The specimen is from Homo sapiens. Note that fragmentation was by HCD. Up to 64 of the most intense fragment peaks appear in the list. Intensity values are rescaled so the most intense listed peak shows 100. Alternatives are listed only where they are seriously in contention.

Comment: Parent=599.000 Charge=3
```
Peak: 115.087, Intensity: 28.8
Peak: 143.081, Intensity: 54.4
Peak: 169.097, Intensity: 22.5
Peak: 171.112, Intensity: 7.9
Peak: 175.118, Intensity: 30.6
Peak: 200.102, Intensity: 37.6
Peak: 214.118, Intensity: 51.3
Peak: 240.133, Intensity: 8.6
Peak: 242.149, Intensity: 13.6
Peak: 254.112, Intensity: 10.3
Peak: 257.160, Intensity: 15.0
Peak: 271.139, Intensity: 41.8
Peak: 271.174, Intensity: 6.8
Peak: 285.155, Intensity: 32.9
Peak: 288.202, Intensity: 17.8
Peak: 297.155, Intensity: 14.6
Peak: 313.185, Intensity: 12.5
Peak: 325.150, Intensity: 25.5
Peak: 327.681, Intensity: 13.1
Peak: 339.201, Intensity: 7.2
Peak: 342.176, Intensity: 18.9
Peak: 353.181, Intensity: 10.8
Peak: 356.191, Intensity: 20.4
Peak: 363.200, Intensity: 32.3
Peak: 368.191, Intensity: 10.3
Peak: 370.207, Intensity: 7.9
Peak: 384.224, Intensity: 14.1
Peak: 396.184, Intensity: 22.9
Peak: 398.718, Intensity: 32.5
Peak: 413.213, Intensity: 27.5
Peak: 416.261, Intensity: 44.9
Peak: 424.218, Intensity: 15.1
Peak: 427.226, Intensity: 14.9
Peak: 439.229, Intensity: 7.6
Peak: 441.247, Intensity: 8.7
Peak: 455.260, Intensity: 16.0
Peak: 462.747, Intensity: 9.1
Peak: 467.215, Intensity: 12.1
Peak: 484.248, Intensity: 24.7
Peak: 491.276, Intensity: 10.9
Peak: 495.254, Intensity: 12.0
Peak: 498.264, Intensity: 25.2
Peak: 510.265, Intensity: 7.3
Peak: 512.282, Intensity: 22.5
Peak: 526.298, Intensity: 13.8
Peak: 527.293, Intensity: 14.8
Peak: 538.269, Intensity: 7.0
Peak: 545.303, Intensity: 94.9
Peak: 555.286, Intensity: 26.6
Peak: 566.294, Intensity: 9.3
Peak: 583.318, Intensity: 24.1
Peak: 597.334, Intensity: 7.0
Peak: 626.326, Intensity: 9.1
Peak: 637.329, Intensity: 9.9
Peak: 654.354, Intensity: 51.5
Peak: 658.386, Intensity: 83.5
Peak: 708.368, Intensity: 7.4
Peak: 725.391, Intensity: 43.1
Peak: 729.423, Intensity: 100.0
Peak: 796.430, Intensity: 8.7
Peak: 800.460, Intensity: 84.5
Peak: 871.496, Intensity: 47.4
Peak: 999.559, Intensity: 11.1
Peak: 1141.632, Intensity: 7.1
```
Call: AAAAQAAVAAQAAALEQLR
Conf.: 99%
Modified residues: none | Formula: C76H131N25O25 | Theoretical neutral mass: 1793.9748 Da | Cleavages seen: 17 of 18 | Protein: AT-rich interactive domain-containing protein 3A (ARID3A, Q99856)
Ions assigned: 729.423 (y6) | 545.303 (y4) | 800.460 (y7) | 658.386 (y5) | 143.081 (b2) | 654.354 (b8) | 214.118 (b3) | 871.496 (y8) | 416.261 (y3) | 725.391 (b9) | 271.139 (internal AAQ) | 200.102 (internal AQ) | 285.155 (b4) | 175.118 (y1) | 115.087 (a2) | 413.213 (b5) | 555.286 (b7) | 484.248 (b6) | 396.184 (b5-NH3) | 342.176 (internal AAAQ) | 288.202 (y2) | 257.160 (a4) | 527.293 (y4-H2O) | 242.149 (internal QL) | 313.185 (internal AAVA) | 999.559 (y9) | 491.276 (y9-H2O++) | 637.329 (b8-NH3) | 796.430 (b10) | 171.112 (internal AV) | 370.207 (internal QAAV) | 708.368 (b9-NH3) | 1141.632 (y11) | 271.174 (y2-NH3)